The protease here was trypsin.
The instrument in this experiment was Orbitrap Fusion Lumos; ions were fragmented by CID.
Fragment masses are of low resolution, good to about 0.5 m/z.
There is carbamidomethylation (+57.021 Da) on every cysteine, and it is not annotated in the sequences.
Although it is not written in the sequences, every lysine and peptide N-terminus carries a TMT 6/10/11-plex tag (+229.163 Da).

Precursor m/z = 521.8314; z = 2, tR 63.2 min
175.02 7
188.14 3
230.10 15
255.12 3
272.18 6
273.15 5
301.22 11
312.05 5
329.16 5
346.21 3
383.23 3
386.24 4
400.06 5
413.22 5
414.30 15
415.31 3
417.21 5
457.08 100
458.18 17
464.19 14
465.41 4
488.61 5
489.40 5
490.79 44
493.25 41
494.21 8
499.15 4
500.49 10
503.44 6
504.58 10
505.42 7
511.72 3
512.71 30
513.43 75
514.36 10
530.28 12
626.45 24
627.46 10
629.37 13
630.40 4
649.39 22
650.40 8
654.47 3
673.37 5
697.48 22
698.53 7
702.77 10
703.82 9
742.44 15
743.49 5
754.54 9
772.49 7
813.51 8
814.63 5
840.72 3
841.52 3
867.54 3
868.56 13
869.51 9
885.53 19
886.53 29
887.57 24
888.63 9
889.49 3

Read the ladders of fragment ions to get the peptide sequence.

Since the precursor at m/z 521.8314 has charge 2+, its neutral mass is 1041.648 Da.

The y ladder begins at 19.018 (water plus a proton) and is read from the C-terminus:
y1 175.02: +156.00 = R
y3 346.21: +171.19 = possibly G + N (order not shown)
y4 417.21: +71.00 = A
y5 530.28: +113.07 = L/I
y6 629.37: +99.09 = V
y7 742.44: +113.07 = L/I
From the last y ion to the intact peptide (MH+): 300.22 = A with the terminal +229.16

The b ladder begins at 1.007 (a proton) and is read from the N-terminus:
b1 301.22: +300.21 = A with the terminal +229.16
b2 414.30: +113.08 = L/I
b4 626.45: +212.15 = possibly D + P, or L/I + V (order not shown)
b5 697.48: +71.03 = A
b6 754.54: +57.06 = G
b7 868.56: +114.02 = N
What is left from the last b ion to MH+ less water: 156.08 = R

The matched peptide is ALVLAGNR, calculated mass 1041.650 Da. Caveat: nothing in these steps tells L from I.

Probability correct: 99%
Fragment matches:
512.71: precursor-H2O++
626.45: b(4)
697.48: b(5)
742.44: y(7)
414.30: b(2)
629.37: y(6)
868.56: b(7)
530.28: y(5)
301.22: b(1)
627.46: b(4) M+1
869.51: b(7) M+1
754.54: b(6)
698.53: b(5) M+1
175.02: y(1)
272.18: y(2)-NH3
743.49: y(7) M+1
329.16: y(3)-NH3
417.21: y(4)
630.40: y(6) M+1
386.24: a(2)
415.31: b(2) M+1
346.21: y(3)